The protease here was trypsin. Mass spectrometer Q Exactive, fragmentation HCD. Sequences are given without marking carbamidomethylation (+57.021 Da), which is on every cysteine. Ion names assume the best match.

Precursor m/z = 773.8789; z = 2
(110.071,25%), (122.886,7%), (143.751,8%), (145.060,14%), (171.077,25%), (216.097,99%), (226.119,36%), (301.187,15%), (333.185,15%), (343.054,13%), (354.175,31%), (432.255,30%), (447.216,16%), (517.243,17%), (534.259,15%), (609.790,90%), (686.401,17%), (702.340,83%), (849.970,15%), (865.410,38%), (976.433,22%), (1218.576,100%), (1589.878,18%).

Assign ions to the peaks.
145.060 (b2), 216.097 (b3), 226.119 (int. PQ), 354.175 (int. PQQ), 447.216 (y4), 517.243 (int. PQQY), 534.259 (y5), 609.790 (y11^2), 702.340 (y7), 865.410 (y8), 976.433 (y9-17), 1218.576 (y11)

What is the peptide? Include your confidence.
SGALPQQYPASGENK (confident)

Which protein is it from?
Zinc finger transcription factor Trps1 (TRPS1, Q9UHF7), residues 863 to 877.

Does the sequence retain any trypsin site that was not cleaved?
Zero missed sites.